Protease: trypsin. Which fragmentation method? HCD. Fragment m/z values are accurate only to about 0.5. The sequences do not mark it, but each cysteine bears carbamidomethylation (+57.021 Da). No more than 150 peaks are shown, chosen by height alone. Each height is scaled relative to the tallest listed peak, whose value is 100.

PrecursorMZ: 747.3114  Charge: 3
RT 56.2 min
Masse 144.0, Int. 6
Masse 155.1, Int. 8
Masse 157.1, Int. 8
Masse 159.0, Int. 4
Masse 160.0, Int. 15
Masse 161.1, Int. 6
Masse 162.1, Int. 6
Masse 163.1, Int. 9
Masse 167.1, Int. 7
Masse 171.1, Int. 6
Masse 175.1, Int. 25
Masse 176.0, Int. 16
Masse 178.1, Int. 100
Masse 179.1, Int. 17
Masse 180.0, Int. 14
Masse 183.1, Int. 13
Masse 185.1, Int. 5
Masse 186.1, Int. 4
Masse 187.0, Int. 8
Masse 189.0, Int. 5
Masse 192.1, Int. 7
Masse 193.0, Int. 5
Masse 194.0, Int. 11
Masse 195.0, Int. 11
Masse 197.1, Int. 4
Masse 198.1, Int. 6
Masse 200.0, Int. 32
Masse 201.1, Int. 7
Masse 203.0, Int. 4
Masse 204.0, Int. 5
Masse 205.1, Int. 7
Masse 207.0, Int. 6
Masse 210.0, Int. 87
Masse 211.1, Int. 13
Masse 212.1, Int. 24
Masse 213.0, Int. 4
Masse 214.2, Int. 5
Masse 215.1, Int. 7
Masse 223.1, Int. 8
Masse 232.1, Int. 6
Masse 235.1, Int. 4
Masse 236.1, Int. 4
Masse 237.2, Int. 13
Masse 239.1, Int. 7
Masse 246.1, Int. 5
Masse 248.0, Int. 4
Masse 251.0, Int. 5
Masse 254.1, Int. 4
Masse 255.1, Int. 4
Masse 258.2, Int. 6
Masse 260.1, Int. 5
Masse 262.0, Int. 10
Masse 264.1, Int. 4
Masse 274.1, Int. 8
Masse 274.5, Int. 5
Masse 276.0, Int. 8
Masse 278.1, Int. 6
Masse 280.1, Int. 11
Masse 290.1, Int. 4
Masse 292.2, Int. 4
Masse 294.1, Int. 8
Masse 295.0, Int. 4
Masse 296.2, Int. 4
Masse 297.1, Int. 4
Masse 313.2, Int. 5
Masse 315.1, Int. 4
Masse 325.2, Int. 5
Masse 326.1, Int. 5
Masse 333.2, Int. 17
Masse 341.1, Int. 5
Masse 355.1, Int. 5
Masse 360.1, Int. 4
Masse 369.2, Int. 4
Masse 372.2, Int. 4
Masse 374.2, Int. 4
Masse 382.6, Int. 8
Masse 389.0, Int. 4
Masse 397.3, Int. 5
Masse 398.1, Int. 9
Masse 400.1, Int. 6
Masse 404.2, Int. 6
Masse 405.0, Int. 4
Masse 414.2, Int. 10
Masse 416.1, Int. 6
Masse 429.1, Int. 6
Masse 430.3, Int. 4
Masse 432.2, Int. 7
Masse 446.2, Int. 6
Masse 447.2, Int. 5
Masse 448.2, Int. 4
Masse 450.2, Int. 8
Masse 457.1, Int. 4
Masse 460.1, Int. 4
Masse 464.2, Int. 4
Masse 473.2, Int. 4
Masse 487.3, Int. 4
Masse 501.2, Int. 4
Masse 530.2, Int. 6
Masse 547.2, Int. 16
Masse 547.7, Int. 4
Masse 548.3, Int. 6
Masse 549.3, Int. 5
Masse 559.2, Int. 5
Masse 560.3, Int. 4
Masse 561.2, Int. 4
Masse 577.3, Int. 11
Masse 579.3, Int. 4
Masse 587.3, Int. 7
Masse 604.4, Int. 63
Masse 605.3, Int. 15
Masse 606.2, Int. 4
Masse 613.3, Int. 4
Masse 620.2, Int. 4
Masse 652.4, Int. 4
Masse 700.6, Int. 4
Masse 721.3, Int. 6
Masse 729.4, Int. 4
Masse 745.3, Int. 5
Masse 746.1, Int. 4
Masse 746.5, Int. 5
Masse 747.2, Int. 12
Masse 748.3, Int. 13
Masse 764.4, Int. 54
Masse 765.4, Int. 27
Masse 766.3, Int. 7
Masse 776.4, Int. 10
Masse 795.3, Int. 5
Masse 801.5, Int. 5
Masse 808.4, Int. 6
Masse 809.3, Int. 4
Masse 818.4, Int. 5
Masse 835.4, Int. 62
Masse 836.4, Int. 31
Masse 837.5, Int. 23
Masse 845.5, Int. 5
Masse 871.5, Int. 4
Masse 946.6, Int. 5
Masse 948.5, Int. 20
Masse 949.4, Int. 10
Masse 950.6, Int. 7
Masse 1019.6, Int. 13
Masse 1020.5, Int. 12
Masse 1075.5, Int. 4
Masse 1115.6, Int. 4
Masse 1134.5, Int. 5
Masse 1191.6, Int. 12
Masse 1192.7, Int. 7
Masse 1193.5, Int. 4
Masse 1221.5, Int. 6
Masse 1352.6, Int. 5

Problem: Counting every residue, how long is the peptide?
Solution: 20 amino acid residues.

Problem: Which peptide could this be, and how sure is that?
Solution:
1) AQLTSCDLCGDALACGPCDR	99%

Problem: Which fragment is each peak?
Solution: 604.4: y5, 835.4: y7, 764.4: y6, 200.0: b2, 836.4: y7 M+1, 765.4: y6 M+1, 175.1: y1, 948.5: y8, 547.2: y4, 605.3: y5 M+1, 1019.6: y9, 183.1: b2-NH3, 1191.6: y11, 414.2: b4, 776.4: b7, 949.4: y8 M+1, 157.1: y1-H2O or b3^2, 450.2: y3, 1192.7: y11 M+1, 1221.5: b11, 313.2: b3, 1134.5: y10

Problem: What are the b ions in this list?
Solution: b2, b3, b4, b7 and b11.

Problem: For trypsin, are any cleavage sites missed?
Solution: It has none.